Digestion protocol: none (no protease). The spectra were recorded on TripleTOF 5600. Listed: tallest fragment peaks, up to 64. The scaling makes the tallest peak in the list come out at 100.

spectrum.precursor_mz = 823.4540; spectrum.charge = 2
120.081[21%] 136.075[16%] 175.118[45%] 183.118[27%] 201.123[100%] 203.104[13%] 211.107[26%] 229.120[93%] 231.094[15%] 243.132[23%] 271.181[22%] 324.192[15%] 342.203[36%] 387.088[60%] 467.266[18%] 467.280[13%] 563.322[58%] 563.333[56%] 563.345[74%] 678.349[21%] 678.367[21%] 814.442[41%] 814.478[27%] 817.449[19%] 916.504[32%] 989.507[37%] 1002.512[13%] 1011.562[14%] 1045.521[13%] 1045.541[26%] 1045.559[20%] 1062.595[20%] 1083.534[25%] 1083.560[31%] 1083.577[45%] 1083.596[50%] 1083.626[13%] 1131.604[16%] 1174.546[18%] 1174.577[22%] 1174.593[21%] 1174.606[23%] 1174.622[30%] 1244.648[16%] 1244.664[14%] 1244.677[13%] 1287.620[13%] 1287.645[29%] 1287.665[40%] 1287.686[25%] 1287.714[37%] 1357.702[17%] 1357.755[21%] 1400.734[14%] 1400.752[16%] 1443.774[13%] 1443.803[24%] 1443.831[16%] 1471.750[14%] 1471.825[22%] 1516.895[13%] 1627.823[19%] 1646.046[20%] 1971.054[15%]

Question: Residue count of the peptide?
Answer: The peptide has 13 residues.

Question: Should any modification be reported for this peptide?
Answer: Negative.

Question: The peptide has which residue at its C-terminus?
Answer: Arginine [R].

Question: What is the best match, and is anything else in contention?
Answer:
* EVILEEVRDFQLR	confident, 99%

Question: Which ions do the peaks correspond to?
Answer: imm F 120.081, y(1) 175.118, a(2) 201.123, b(2)-H2O 211.107, b(2) 229.120, internal LE 243.132, y(2)-NH3 271.181, b(3)-H2O 324.192, b(3) 342.203, y(7)^2 467.266, y(4) 563.333, y(5) 678.349, precursor-H2O^2 814.442, y(6)-NH3 817.449, y(7)-NH3 916.504, y(8)-NH3 1045.541, y(8) 1062.595, b(9) 1083.560, y(9)-NH3 1174.593, y(10)-NH3 1287.665, y(11)-NH3 1400.752, a(12) 1443.774, b(12) 1471.750, y(12) 1516.895

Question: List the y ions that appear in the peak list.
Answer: y1, y4, y5, y7, y8 and y12.

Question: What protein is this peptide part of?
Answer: Sortilin-related receptor (SORL1, Q92673), residues 291 to 303.

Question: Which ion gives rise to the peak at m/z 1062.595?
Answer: The ion observed at m/z 1062.595 is y(8). It represents the last 8 residues (EVRDFQLR), charge 1+.